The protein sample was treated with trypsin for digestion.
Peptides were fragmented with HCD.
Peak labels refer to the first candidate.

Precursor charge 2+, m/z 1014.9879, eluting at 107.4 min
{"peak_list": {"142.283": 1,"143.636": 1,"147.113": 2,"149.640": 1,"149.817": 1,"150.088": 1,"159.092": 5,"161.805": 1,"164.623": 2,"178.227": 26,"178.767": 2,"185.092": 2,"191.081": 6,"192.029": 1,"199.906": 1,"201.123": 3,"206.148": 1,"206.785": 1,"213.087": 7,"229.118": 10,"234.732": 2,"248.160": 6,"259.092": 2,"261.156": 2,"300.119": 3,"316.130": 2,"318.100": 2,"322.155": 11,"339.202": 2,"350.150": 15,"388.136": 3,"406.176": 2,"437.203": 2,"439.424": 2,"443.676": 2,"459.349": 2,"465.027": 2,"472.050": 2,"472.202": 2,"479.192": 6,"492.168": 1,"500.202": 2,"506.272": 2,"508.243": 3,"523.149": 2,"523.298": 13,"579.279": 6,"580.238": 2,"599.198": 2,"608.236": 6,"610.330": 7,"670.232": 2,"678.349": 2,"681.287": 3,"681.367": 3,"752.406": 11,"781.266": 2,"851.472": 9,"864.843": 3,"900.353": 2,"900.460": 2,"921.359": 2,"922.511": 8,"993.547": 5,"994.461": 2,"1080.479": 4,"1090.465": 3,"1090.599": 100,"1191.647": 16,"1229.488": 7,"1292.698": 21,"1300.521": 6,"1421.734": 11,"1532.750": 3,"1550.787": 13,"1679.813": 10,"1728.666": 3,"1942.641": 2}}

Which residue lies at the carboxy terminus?
R, that is, arginine.

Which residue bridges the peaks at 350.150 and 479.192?
Observed 129.042, residue mass 129.043, matched to glutamate (E).

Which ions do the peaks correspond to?
imm. W (159.092), int SP (185.092), int EE (259.092), int WE (316.130), a2 (322.155), int PAAV (339.202), b2 (350.150), int EEE (388.136), b3 (479.192), y5-NH3 (506.272), y5 (523.298), a4 (580.238), b4 (608.236), y6 (610.330), y7 (681.367), y8 (752.406), y9 (851.472), b7-H2O (921.359), y10 (922.511), y11 (993.547), y12 (1090.599), y13 (1191.647), y14 (1292.698), y15 (1421.734), y16 (1550.787), y17 (1679.813)

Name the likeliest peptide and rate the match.
  YWEEETTPAAVAASPGPPR - almost certain

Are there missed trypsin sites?
Missed sites: 0.

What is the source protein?
WD repeat-containing protein 46 (Wdr46, A0A068BFS0), residues 28 to 46.

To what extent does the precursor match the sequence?
Compared with the calculated m/z (1014.9867), the error amounts to +1.2 ppm.